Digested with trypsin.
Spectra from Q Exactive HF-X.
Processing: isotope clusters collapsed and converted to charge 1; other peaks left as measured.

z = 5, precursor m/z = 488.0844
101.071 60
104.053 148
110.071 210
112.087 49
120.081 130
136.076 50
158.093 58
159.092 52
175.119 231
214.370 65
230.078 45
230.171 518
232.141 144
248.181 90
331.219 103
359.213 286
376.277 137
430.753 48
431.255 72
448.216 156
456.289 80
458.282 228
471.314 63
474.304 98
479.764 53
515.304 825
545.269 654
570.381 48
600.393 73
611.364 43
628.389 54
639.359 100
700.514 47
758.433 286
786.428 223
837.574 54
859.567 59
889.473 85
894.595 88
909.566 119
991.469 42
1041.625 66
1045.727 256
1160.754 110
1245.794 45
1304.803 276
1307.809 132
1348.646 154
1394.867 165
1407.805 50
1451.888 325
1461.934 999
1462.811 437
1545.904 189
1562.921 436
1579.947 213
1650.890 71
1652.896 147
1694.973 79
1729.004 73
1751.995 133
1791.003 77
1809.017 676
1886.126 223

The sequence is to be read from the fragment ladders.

Charge 5+ and m/z 488.0844 put the neutral mass of the precursor at 2435.386 Da.

y series, read from the C-terminus, beginning at water plus a proton (19.018):
y1 175.119: +156.101 = R
y ion 1045.727: +870.608 = an unresolved gap
y ion 1160.754: +115.027 = D
y ion 1394.867: +234.113 = tentatively A + Y, or F + S, or H + P, order unknown
y ion 1451.888: +57.021 = G
y ion 1579.947: +128.059 = Q
y ion 1694.973: +115.026 = D
y ion 1751.995: +57.022 = G
y ion 1809.017: +57.022 = G
Interval from the last y ion to the full peptide (MH+): 627.38 = an unresolved gap

The b ladder begins at 1.007 (a proton) and is read from the N-terminus:
b1 359.213: +358.206 = E with the terminal +229.16
b2 458.282: +99.069 = V
b3 515.304: +57.022 = G
b4 628.389: +113.085 = L/I

Result: [TMT6plex]-EVGLGGDQG(234.113 Da)D(870.608 Da)R, incomplete where a mass is shown. Read L as L or I.

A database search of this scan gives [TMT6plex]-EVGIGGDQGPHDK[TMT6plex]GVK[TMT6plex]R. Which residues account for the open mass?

234.113: PH, 234.112 by calculation
870.608: K[TMT6plex]GVK[TMT6plex], 870.606 by calculation
Calculated mass 2435.385 Da; observed 2435.386 Da.

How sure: high
Peak assignments: 175.119 y1, 1045.727 y5, 1160.754 y6, 1394.867 y8, 1451.888 y9, 1579.947 y10, 1694.973 y11, 1751.995 y12, 1809.017 y13, 359.213 b1, 458.282 b2, 515.304 b3, 628.389 b4, 158.093 y1-17, 1562.921 y10-17, 1791.003 y13-18, 331.219 a1, 600.393 a4, 230.078 int GGD, 101.071 immonium Q, 110.071 immonium H, 112.087 immonium R-17, 230.171 intact tag